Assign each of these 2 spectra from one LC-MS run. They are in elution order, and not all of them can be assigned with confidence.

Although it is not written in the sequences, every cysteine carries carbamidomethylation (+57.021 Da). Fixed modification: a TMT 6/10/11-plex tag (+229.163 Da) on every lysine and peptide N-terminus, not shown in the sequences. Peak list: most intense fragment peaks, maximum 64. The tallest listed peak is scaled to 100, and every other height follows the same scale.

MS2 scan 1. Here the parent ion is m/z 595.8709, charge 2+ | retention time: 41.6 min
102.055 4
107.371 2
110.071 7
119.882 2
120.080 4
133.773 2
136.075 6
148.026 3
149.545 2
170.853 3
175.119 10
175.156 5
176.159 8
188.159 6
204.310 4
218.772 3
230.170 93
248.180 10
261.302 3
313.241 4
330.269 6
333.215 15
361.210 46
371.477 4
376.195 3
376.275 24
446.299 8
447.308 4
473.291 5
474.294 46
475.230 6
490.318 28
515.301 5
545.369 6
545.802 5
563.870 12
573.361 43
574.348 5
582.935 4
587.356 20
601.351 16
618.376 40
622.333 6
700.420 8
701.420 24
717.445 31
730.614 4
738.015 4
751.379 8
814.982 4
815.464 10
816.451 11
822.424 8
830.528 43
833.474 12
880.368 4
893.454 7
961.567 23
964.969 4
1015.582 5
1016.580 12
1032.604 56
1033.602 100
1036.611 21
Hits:
1. MIAAQAK, 0.30
Neutral mass: 1189.727 Da
What each peak is:
whole tag	230.170
b2	474.294
b1	361.210
y6	830.528
y5	717.445
y1	376.275
prec-17^2	587.356
a1	333.215
b6	815.464
y5-17	700.420
a2	446.299
y2	447.308

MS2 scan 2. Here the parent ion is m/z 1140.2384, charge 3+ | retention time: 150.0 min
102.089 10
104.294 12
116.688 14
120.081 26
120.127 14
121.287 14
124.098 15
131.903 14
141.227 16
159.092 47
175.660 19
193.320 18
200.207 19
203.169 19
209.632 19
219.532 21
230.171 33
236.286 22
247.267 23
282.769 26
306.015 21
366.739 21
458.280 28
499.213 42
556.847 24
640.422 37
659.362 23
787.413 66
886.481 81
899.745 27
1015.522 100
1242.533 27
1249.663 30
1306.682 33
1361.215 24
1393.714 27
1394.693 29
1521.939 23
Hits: no reliable match
Neutral mass: 3417.693 Da

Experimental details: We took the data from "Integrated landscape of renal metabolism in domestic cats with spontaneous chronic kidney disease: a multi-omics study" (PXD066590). The origin of the sample is Felis catus. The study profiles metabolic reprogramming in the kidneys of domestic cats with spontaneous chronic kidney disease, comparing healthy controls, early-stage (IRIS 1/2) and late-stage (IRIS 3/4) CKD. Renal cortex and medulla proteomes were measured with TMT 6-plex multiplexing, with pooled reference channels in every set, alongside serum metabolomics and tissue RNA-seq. Sample details: material: kidney cortex. Protease for the digest: trypsin. Mass spectrometer: Orbitrap Fusion Lumos.